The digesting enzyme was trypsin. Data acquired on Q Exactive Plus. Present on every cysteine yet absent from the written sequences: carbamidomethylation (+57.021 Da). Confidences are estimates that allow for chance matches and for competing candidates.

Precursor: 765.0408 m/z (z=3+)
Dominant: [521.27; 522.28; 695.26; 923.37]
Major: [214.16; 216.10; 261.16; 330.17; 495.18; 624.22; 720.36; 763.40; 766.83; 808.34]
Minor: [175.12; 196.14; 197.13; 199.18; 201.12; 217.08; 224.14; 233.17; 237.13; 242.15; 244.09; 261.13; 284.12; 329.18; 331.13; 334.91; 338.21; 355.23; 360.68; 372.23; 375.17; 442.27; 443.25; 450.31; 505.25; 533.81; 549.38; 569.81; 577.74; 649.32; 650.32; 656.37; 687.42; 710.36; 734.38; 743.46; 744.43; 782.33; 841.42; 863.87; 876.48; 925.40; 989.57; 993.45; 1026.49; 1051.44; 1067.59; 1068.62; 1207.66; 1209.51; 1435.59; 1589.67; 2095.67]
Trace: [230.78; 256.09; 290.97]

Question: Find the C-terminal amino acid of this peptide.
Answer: Residue: arginine (R).

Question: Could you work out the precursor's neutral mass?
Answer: It comes to 2292.101 Da, via (m/z − 1.00728) × 3.

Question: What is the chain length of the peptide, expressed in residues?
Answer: The peptide is 20 residues long.

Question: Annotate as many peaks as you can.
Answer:
m/z 175.12: y1 +R
m/z 495.18: y3 +CC
m/z 624.22: y4 +E
m/z 695.26: y5 +A
m/z 808.34: y6 +L
m/z 923.37: y7 +D
m/z 1051.44: y8 +Q
m/z 1209.51: y10 +AS
m/z 1435.59: y12 +PE
m/z 766.83: y13(2+) +P
m/z 1589.67: y14 +G
m/z 863.87: y15(2+) +H
m/z 1026.49: y18(2+) +IIV
m/z 242.15: b2 +QL
m/z 355.23: b3 +I
m/z 224.14: b2-H2O
m/z 338.21: b3-NH3
m/z 450.31: b4-H2O
m/z 549.38: b5-H2O
m/z 687.42: b6-NH3
m/z 743.46: b7-H2O
m/z 744.43: b7-NH3
m/z 372.23: b7-H2O(2+)
m/z 1067.59: b10-NH3
m/z 533.81: b10-H2O(2+)
m/z 569.81: b11-NH3(2+)
m/z 734.38: b14-H2O(2+)
m/z 214.16: a2
m/z 216.10: internal SQ
m/z 237.13: internal VH
m/z 244.09: internal QD
m/z 331.13: internal SQD

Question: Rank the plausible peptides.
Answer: QLIIVHGPPEASQDLAECCR [99%]